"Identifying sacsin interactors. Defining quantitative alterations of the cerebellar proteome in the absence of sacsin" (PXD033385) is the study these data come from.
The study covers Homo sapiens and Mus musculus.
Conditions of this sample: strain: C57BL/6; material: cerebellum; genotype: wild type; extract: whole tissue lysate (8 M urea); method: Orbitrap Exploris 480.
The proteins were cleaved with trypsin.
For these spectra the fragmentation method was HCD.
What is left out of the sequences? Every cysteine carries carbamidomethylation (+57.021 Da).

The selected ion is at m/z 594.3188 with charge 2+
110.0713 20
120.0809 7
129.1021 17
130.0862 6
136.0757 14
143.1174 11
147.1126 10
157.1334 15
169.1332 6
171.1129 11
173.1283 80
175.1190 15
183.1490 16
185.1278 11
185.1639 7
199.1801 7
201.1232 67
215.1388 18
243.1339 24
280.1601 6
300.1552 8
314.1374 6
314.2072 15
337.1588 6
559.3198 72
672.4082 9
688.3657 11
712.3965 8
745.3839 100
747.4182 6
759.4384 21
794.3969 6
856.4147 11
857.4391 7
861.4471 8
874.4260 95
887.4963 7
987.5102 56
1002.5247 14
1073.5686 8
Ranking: {"SLLEGEPSISR": 0.99}
PTMs: none
Elemental formula: C50H86N14O19
Theoretical neutral mass: 1186.6194 Da
Error: +3.1 ppm
Cleavages seen: 6 of 10
Neutral mass: 1186.623 Da
Order taken from the database: S1-L2, P7-S10
Ions assigned:
y1: 175.1190
y5: 559.3198
y5²⁺: 280.1601
y6: 688.3657
y7: 745.3839
y8: 874.4260
y9: 987.5102
b2: 201.1232
b3: 314.2072
y8-H2O: 856.4147
a2: 173.1283
internal LE-CO: 215.1388
internal LE: 243.1339
internal LEG: 300.1552
internal EPS: 314.1374